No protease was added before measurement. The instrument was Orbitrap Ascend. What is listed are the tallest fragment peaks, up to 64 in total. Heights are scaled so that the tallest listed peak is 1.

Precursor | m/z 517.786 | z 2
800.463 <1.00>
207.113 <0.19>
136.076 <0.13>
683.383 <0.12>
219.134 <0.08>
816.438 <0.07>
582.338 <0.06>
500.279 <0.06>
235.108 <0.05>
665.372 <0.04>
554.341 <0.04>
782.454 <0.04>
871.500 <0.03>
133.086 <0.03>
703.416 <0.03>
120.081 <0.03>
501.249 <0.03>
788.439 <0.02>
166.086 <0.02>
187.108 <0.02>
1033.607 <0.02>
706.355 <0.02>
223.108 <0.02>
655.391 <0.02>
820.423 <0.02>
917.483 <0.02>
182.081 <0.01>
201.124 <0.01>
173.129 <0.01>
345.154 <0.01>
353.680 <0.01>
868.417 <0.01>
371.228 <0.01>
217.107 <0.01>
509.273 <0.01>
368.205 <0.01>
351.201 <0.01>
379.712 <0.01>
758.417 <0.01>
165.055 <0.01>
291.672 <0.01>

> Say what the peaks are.
800.463 y7
207.113 a2
136.076 immonium Y
683.383 internal PNRTIT
219.134 y2
816.438 b7
582.338 internal PNRTI
235.108 b2
782.454 y7-H2O
871.500 y8
703.416 y6
788.439 a7
917.483 b8
201.124 y2-H2O
509.273 p-NH3++
368.205 internal PNR

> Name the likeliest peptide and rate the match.
YAPNRTITV
Match confidence: 99%

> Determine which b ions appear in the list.
b2, b7 and b8.

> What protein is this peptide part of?
Tyrosine-protein kinase JAK1 (JAK1, P23458), residues 89 to 97.

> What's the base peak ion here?
m/z 800.463 is due to y7, that is, the last 7 residues (PNRTITV), charge 1+.